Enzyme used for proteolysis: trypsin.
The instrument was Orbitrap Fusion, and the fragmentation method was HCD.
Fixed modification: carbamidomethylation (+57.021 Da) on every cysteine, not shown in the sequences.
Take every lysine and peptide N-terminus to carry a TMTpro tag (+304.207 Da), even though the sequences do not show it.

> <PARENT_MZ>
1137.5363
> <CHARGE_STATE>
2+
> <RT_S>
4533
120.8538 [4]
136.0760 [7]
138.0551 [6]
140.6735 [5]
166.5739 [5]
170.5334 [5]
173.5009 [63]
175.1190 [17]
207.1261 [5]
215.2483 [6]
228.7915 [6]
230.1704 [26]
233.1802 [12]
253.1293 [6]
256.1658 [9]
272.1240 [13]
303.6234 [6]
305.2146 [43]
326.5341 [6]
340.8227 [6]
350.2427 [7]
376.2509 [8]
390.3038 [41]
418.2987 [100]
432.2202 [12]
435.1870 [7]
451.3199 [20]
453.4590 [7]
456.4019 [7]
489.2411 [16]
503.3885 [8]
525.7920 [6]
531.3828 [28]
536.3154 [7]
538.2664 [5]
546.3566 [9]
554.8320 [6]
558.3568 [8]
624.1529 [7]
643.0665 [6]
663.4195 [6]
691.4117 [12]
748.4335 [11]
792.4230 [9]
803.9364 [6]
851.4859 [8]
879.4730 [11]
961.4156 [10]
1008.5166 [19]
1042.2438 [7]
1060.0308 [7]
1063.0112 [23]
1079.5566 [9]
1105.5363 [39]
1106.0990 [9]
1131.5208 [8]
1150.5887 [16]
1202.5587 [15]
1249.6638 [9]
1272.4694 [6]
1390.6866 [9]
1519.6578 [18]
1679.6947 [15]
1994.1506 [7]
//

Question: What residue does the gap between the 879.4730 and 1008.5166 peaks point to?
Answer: Spacing 129.0436 -> glutamate (E), residue mass 129.0426.

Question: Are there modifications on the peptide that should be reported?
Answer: Yes, specifically oxidation on M14.

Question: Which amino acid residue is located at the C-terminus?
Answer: It is arginine (R).

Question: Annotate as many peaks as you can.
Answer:
ion	m/z
y_1 +R	175.12
y_3 +QE	432.22
b_1 +L	418.30
b_2 +L	531.38
b_3 +C	691.41
b_4 +G	748.43
b_5 +M	879.47
b_6 +E	1008.52
b_7 +A	1079.56
b_8 +A	1150.59
b_9 +V	1249.66
y_8-CH4SO	961.42
y_10-CH4SO	1131.52
y_11-CH4SO	1202.56
y_14-CH4SO	1519.66
y_15-CH4SO	1679.69
a_1	390.30
a_2	503.39
a_3	663.42
a_5	851.49
precursor-CH4SO++	1105.54
int. EAA	272.12
intact tag	305.21

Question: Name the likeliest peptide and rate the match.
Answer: LLCGMEAAVQASCM[Oxidation]QER 99%

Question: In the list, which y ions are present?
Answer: y1 and y3.

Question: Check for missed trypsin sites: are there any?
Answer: No.

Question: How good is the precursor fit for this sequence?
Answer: The expected m/z is 1137.5371, making the error -0.7 ppm.